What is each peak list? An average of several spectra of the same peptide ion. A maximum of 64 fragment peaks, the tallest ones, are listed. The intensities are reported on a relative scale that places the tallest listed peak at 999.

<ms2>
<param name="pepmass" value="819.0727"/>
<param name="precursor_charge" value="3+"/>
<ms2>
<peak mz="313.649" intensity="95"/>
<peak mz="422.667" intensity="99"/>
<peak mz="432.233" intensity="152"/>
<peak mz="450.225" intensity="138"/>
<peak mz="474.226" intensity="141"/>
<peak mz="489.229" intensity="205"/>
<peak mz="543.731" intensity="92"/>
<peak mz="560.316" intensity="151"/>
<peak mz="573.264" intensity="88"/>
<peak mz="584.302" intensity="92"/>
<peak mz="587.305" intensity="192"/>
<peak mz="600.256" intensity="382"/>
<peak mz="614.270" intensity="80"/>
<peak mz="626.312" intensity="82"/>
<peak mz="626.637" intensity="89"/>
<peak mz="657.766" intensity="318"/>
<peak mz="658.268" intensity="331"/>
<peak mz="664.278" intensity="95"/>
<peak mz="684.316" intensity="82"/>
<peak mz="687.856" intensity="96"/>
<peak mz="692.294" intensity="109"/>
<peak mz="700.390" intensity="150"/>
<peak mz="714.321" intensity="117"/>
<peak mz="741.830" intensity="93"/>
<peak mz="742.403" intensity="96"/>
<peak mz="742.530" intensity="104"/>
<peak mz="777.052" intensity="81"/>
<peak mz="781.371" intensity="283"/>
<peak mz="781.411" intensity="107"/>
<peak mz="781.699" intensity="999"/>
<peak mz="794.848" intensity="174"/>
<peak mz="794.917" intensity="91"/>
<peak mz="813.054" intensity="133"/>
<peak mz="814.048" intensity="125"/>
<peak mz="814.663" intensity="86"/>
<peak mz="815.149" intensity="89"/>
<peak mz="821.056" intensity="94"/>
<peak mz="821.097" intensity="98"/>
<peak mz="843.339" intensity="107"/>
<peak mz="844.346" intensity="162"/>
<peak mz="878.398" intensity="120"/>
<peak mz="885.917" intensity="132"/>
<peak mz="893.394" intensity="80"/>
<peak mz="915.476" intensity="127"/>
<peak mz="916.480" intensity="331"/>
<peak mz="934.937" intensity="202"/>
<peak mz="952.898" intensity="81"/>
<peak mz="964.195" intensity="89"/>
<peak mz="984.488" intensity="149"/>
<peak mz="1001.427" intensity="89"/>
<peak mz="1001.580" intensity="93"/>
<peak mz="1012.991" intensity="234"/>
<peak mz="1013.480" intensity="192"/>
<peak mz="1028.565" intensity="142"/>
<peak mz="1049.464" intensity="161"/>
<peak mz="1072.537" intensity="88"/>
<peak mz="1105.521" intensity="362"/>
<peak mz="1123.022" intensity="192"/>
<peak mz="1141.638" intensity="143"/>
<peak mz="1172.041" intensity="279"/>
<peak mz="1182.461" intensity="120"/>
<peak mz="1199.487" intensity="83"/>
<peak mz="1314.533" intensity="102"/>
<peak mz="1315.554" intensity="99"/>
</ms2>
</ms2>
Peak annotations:
mz,ion
489.229,y5
626.312,y6 +H
313.649,y6²⁺
843.339,y8 +C[+57.0215]G
1199.487,y12
600.256,y12²⁺
1314.533,y13 +N[+0.9840]
657.766,y13²⁺
714.321,y14²⁺ +I
878.398,y17²⁺ +TNI
934.937,y18²⁺ +L
984.488,y19²⁺ +V
1012.991,y20²⁺ +G
1123.022,y22²⁺ +GY
781.371,y23³⁺ +P
587.305,b6
700.390,b7 +L
915.476,b9 +TN
1028.565,b10 +I
1141.638,b11 +I
1105.521,b22²⁺
1182.461,y12-NH3
813.054,prec-H2O³⁺
474.226,internal-PGYGV
658.268,y13²⁺ isotope
1013.480,y20²⁺ isotope
1315.554,y13 isotope
Best match: LPGYGVLTNIIN[+0.9840]GGLEC[+57.0215]GHGADAR
Certainty: 0.99
Alternatives: nothing close
Modifications: deamidation on N12 and carbamidomethylation on C17 | Elemental formula: C105H167N31O35S | Explained intensity: 48% | Bonds covered: 14 of 23

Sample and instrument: Organism of origin: Zea mays. Fragment ions were generated by CID.